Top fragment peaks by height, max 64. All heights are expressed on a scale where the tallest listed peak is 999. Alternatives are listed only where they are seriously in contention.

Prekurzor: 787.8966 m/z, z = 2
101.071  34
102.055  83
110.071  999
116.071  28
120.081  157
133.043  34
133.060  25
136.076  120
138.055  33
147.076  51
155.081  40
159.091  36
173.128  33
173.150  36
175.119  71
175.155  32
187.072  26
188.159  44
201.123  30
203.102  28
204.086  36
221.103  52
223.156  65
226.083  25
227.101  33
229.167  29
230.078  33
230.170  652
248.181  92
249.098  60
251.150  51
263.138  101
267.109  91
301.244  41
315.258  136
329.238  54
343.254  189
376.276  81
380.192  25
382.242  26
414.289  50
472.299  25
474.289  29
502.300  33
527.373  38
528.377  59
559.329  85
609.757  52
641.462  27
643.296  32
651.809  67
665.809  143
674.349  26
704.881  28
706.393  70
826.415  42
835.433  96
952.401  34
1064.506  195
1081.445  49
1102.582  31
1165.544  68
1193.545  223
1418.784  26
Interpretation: [TMT6plex]-ISEFENDEHII - 0.98
Modifications: a TMT 6/10/11-plex tag on the N-terminus | Molecular formula: C67[13C]4H108N15[15N]O24 | Precursor mass error: -2.6 ppm | Backbone bonds with an ion: 7 of 10 | Neutral mass: 1573.779 Da | Residues whose order the peaks leave open: S2-E3, N6-D7
Peak annotations:
- 382.24: y3
- 343.25: b1
- 559.33: b3
- 706.39: b4
- 835.43: b5
- 1064.51: b7
- 1193.55: b8
- 665.81: b9++
- 315.26: a1
- 1165.54: a8
- 223.16: internal-HI-CO
- 230.08: internal-ND
- 249.10: internal-EH-H2O
- 251.15: internal-HI
- 267.11: internal-EH
- 380.19: internal-EHI
- 102.06: imm E
- 110.07: imm H
- 120.08: imm F
- 230.17: whole tag

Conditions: The sample derives from Equus caballus. Cleaved with trypsin. The spectra were recorded on Q Exactive Plus.